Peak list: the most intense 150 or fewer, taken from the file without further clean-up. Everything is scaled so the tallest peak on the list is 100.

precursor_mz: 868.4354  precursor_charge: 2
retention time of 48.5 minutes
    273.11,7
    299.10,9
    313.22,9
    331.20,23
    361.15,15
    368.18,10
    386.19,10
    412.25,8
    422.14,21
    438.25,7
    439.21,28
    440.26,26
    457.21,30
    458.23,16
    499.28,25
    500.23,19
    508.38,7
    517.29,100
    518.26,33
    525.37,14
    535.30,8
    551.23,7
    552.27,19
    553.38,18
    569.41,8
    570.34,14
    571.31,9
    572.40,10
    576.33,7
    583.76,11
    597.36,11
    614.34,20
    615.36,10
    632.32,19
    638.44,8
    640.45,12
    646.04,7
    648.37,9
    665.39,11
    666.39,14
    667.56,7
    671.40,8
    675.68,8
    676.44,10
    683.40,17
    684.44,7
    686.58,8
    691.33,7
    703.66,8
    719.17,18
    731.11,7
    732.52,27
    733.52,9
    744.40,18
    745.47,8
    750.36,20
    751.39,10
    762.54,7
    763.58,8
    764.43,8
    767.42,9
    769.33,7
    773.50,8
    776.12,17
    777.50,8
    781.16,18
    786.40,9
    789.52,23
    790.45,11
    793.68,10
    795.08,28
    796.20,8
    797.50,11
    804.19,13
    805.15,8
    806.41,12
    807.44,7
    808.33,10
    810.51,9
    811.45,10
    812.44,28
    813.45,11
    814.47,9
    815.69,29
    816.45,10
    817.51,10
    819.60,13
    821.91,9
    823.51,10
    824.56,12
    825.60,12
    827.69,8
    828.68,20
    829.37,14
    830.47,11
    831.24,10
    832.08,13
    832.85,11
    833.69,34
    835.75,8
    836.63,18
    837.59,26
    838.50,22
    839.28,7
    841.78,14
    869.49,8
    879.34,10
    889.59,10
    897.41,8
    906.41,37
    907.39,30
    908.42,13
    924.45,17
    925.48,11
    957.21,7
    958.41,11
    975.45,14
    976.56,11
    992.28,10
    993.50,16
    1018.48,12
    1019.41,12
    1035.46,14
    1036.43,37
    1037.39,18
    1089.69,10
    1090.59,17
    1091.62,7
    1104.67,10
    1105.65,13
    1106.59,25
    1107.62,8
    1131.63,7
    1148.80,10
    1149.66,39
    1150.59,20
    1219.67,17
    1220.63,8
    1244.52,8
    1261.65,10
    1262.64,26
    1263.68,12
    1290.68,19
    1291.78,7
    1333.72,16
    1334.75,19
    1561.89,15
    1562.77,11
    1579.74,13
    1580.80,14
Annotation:
331.20	y2 +RR
517.29	y4 +GE
632.32	y5 +D
924.45	y7 +YE
732.52	y12²⁺
273.11	b3 +SAN
386.19	b4 +I
457.21	b5 +A
570.34	b6 +L
683.40	b7 +I
812.44	b8 +E
975.45	b9 +Y
1104.67	b10 +E
1219.67	b11 +D
313.22	y2-H2O
1036.43	y8-NH3
368.18	b4-H2O
439.21	b5-H2O
552.27	b6-H2O
665.39	b7-H2O
666.39	b7-NH3
518.26	y4 iso1
667.56	b7-NH3 iso1
684.44	b7 iso1
813.45	b8 iso1
925.48	y7 iso1
1037.39	y8-NH3 iso1
1220.63	b11 iso1
Best match: SANIALIEYEDGERR (99%)
Modifications: none
Chemical formula: C73H118N22O27
Precursor error: +1.5 ppm
Explained intensity: 26%
Bond coverage: 10 of 14
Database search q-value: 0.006
Precursor neutral mass: 1734.856 Da
Order taken from the database: S1-N3, G12-E13

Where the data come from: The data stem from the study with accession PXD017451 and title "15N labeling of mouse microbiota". The sample: organism: Mus musculus gut microbiota; material: stool; treatment: 15N-labelled diet; mixture: labelled sample plus unlabelled day 0 reference. The proteins had been digested by trypsin. Recorded with CID fragmentation (instrument: LTQ Orbitrap Elite). Expect fragment mass errors of up to 0.5 m/z.